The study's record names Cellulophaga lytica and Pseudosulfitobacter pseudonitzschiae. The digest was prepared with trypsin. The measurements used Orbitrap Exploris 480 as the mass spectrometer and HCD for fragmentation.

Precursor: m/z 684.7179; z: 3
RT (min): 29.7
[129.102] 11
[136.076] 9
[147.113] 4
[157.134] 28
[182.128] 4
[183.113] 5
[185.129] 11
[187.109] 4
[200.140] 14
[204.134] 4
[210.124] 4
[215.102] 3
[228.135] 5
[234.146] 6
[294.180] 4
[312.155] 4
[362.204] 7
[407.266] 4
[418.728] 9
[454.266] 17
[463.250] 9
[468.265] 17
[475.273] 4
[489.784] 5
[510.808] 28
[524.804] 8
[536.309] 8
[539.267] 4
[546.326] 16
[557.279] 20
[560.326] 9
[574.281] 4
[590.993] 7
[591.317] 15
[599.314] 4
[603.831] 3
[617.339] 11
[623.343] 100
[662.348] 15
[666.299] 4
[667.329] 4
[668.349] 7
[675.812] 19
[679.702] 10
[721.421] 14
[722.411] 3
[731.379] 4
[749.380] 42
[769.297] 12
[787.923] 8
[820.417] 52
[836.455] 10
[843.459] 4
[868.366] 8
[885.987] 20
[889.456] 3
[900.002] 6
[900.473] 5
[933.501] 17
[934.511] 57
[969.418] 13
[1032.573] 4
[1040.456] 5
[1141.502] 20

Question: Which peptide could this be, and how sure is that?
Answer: {"AIPPVLEGKDVLASAQTGTGK": "secure"}

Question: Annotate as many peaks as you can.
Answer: 129.10 is y1-H2O, 147.11 is y1, 157.13 is a2, 185.13 is b2, 187.11 is y2-NH3, 204.13 is y2, 294.18 is internal PPV, 362.20 is y4, 407.27 is internal IPPV, 463.25 is y5, 536.31 is internal PPVLE, 560.33 is b11++, 574.28 is y6-NH3, 590.99 is y18+++, 623.34 is y19+++, 662.35 is y7, 722.41 is b15-H2O++, 731.38 is y15++, 749.38 is y8, 787.92 is y16++, 820.42 is y9, 885.99 is y18++, 933.50 is y10, 934.51 is y19++, 1032.57 is y11